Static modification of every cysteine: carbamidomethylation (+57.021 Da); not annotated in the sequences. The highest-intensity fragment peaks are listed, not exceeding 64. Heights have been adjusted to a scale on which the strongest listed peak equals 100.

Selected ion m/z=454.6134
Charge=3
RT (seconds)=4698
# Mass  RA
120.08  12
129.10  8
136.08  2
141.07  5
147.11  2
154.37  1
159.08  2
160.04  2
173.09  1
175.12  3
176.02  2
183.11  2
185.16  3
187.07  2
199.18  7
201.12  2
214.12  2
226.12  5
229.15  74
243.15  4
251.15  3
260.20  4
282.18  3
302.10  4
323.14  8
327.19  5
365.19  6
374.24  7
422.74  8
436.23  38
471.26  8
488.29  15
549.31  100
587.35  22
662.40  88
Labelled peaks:
  260.20 y2
  374.24 y3
  488.29 y4
  587.35 y5
  365.19 b3
  436.23 b4
  549.31 b5
  662.40 b6
  471.26 y4-NH3
  214.12 int VN
  243.15 int NK
  251.15 int LH
Proposed sequence: NLHALILVNNKI
Confidence: firm
Mods: none | Chemical formula: C62H108N18O16 | Calculated monoisotopic mass: 1360.8191 Da | Precursor error: -0.5 ppm | Explained intensity: 64% | Protein match: Decorin (DCN, P07585) | Neutral mass: 1360.818 Da | Stretches of unproven order: N1-H3, K11-I12

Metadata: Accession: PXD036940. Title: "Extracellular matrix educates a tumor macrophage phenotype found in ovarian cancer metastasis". Species sampled: Homo sapiens. Sample conditions: clinical group: ovarian cancer metastasis; extract: ECM enrichment, urea solubilization, trypsin digest. Enzyme used for proteolysis: trypsin. The measurements were made on Q Exactive.